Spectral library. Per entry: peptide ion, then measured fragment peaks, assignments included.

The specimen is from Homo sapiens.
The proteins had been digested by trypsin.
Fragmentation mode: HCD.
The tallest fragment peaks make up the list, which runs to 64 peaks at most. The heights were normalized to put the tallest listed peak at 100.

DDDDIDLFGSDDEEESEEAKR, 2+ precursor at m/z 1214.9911
1) 120.081[9.0] <imm F>
2) 166.809[4.7]
3) 175.119[32.9] <y_1+>
4) 185.055[11.0]
5) 189.692[4.0]
6) 197.345[4.1]
7) 201.123[14.9] <internal-DI-CO>
8) 203.067[11.9] <a_2+>
9) 229.118[16.7] <internal-DI>
10) 231.061[47.8] <b_2+>
11) 233.165[4.5]
12) 274.104[4.1]
13) 303.215[6.3] <y_2+>
14) 316.150[4.1]
15) 328.078[5.7] <b_3-H2O+>
16) 344.145[16.2] <internal-DDI>
17) 346.088[55.0] <b_3+>
18) 373.027[4.2]
19) 374.251[22.9] <y_3+>
20) 407.712[4.2]
21) 429.087[5.2]
22) 441.163[4.2]
23) 453.054[4.3]
24) 454.672[3.9]
25) 459.172[26.9] <internal-DDDI>
26) 461.115[100.0] <b_4+>
27) 503.294[12.2] <y_4+>
28) 528.192[13.2]
29) 529.175[10.2]
30) 546.204[14.0] <a_5+>
31) 556.188[8.7] <b_5-H2O+>
32) 574.199[23.9] <b_5+>
33) 576.139[8.1]
34) 590.070[4.1]
35) 632.335[6.6] <y_5+>
36) 669.275[5.4]
37) 671.215[13.3] <b_6-H2O+>
38) 689.225[46.7] <b_6+>
39) 701.217[4.6]
40) 719.368[20.1] <y_6+>
41) 750.553[4.4]
42) 802.315[7.9] <b_7+>
43) 814.341[4.8] <y_14++>
44) 848.413[12.2] <y_7+>
45) 870.890[4.4] <y_15++>
46) 938.480[4.1]
47) 977.457[14.6] <y_8+>
48) 1088.472[6.3]
49) 1098.463[4.4]
50) 1106.495[34.2] <y_9+>
51) 1221.523[21.5] <y_10+>
52) 1336.545[10.6] <y_11+>
53) 1345.253[3.9]
54) 1399.585[4.0]
55) 1423.580[10.1] <y_12+>
56) 1462.609[5.9]
57) 1480.601[61.5] <y_13+>
58) 1614.221[4.0]
59) 1627.674[35.4] <y_14+>
60) 1733.767[4.3]
61) 1741.765[6.2]
62) 1855.775[6.0] <y_16+>
63) 1856.804[5.7]
64) 1955.502[4.6]
Conf.: very high

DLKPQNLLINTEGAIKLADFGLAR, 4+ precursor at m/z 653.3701
1) 129.102[53.8]
2) 167.055[6.6]
3) 175.120[5.7] <y_1+>
4) 199.180[7.2]
5) 201.123[33.9] <a_2+>
6) 228.133[7.2] <internal-NL>
7) 229.118[9.1] <b_2+>
8) 284.008[15.6]
9) 294.951[15.6]
10) 313.024[20.1]
11) 340.171[5.8] <b_6-NH3++>
12) 348.687[18.2] <b_6++>
13) 355.069[47.2]
14) 357.065[9.6]
15) 359.028[22.4]
16) 361.024[18.6]
17) 391.231[29.5]
18) 405.228[24.9] <b_7++>
19) 415.034[7.3]
20) 416.259[7.7] <y_4+>
21) 429.087[8.3]
22) 431.086[22.3]
23) 453.247[16.1] <internal-PQNL>
24) 468.254[7.0] <internal-KPQN>
25) 495.793[7.8] <y_9++>
26) 552.330[7.3] <y_10++>
27) 563.330[56.0] <y_5+>
28) 565.935[5.4]
29) 566.328[7.4] <b_10-H2O++>
30) 568.276[7.2]
31) 581.336[15.3]
32) 582.327[8.0] <b_5+>
33) 616.363[49.9] <y_12++>
34) 677.397[5.9]
35) 678.356[24.7] <y_6+>
36) 679.346[21.7] <b_6-NH3+>
37) 680.888[30.7] <y_13++>
38) 681.377[21.5] <b_12-H2O++>
39) 694.420[17.4]
40) 696.367[73.2] <b_6+>
41) 731.407[41.7] <y_14++>
42) 749.391[43.5] <y_7+>
43) 779.419[23.7] <y_15-H2O++>
44) 779.919[38.2] <y_15-NH3++>
45) 788.427[83.9] <y_15++>
46) 788.930[98.8] <y_15++ M+1>
47) 792.427[14.4] <b_7-NH3+>
48) 795.445[8.9]
49) 809.451[74.2] <b_7+>
50) 835.972[8.9] <y_16-H2O++>
51) 836.456[32.4] <y_16-NH3++>
52) 838.433[5.6]
53) 844.972[100.0] <y_16++>
54) 862.475[44.6] <y_8+>
55) 892.500[6.4] <y_17-H2O++>
56) 901.504[33.7] <y_17++>
57) 902.519[17.8]
58) 922.537[49.1] <b_8+>
59) 990.576[42.6] <y_9+>
60) 1035.610[7.7] <b_9+>
61) 1103.660[21.6] <y_10+>
62) 1126.610[5.7] <b_21++>
63) 1231.717[9.4] <y_12+>
64) 1757.747[6.3]
Conf.: very high

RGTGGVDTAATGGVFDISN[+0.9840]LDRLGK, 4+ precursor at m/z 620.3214
1) 102.055[27.5]
2) 120.081[100.0] <imm F>
3) 129.102[57.1] <y_1-H2O+>
4) 130.086[21.3] <y_1-NH3+>
5) 133.086[36.1]
6) 136.075[56.9]
7) 143.117[17.9]
8) 145.097[8.7]
9) 147.113[50.9] <y_1+>
10) 171.091[9.4]
11) 177.113[16.2]
12) 199.071[11.5]
13) 201.123[33.6] <internal-IS>
14) 205.106[33.0]
15) 213.087[11.4]
16) 214.118[9.6] <internal-GGV>
17) 215.139[9.5]
18) 216.098[9.4] <internal-GTG>
19) 229.117[32.2] <internal-DI>
20) 235.107[9.2]
21) 276.154[9.5]
22) 363.680[57.6] <b_8-H2O++>
23) 372.686[18.2] <b_8++>
24) 385.201[20.3]
25) 399.198[47.9] <b_9-H2O++>
26) 429.218[30.7] <b_5+>
27) 473.317[10.2] <y_4+>
28) 494.243[9.2] <b_11++>
29) 500.292[18.6] <a_6+>
30) 504.266[11.8]
31) 508.787[8.9] <y_9++>
32) 515.279[10.4]
33) 528.292[45.0] <b_6+>
34) 542.760[8.7] <b_13-NH3++>
35) 565.245[11.2]
36) 598.927[9.8]
37) 625.308[9.2] <b_7-H2O+>
38) 639.835[37.2] <y_11++>
39) 643.315[61.2] <b_7+>
40) 665.363[8.7]
41) 700.328[9.3]
42) 701.436[18.7] <y_6+>
43) 702.340[10.6]
44) 717.880[31.6] <y_13++>
45) 726.355[47.7] <b_8-H2O+>
46) 727.343[10.7] <b_8-NH3+>
47) 744.357[31.9] <b_8+>
48) 746.393[67.3] <y_14++>
49) 796.915[62.9] <y_15++>
50) 815.406[37.3] <b_9+>
51) 816.429[23.2]
52) 823.421[27.7] <y_16-H2O++>
53) 832.443[42.4] <y_16++>
54) 832.934[29.6]
55) 833.424[9.1]
56) 868.441[10.1] <b_10-H2O+>
57) 886.432[23.0] <b_10+>
58) 903.487[64.0] <y_8+>
59) 964.502[8.8]
60) 1014.465[8.9]
61) 1016.561[19.8] <y_9+>
62) 1017.562[22.5] <y_9+ M+1>
63) 1131.584[28.9] <y_10+>
64) 1278.649[20.8] <y_11+>
Conf.: very high